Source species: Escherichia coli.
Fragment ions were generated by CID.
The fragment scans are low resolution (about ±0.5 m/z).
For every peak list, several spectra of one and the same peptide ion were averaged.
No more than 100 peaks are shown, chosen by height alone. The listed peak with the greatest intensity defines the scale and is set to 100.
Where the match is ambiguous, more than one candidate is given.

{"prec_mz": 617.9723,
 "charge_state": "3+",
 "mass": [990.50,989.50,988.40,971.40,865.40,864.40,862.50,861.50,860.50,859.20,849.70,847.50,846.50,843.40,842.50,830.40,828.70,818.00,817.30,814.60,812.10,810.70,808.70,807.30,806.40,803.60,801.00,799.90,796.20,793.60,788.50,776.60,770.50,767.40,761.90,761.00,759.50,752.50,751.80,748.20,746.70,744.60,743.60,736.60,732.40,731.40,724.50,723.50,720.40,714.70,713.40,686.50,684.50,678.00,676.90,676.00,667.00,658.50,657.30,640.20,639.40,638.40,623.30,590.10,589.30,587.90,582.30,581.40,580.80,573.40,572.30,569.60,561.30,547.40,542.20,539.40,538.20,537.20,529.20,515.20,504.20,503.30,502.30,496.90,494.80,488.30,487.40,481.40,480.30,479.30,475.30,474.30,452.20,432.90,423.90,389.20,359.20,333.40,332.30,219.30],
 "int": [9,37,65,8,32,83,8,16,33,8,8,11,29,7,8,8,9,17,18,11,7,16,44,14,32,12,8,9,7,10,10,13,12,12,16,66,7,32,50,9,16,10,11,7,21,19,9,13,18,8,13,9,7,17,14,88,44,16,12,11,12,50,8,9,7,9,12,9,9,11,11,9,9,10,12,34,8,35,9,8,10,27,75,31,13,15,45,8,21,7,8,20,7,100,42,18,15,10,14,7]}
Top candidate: AFIGIDGWQPETGFTGR
Conf.: confident, 99%
Other candidates: none in contention
Mods: none; Molecular formula: C85H122N22O25; Matched intensity: 48%; Backbone bonds with an ion: 11 of 16; Taxon: Escherichia coli
Explained peaks: b2+ at 219.30 | b3+ at 332.30 | b4+ at 389.20 | y8++ at 432.90 | y4+ at 480.30 | y4+ iso1 at 481.40 | b9++ at 494.80 | y9++ at 496.90 | b5+ at 502.30 | b5+ iso1 at 503.30 | y5+ at 537.20 | y5+ iso1 at 538.20 | y10++ at 590.10 | y6+ at 638.40 | y6+ iso1 at 639.40 | b12++ at 658.50 | y12++ at 676.00 | y13++ at 732.40 | y14++ at 761.00 | y7+ at 767.40 | y15++ at 817.30 | b16-H2O++ at 830.40 | b8-H2O+ at 842.50 | b8+ at 860.50 | b8+ iso1 at 861.50 | y8+ at 864.40 | y8+ iso1 at 865.40 | b9+ at 988.40 | b9+ iso1 at 989.50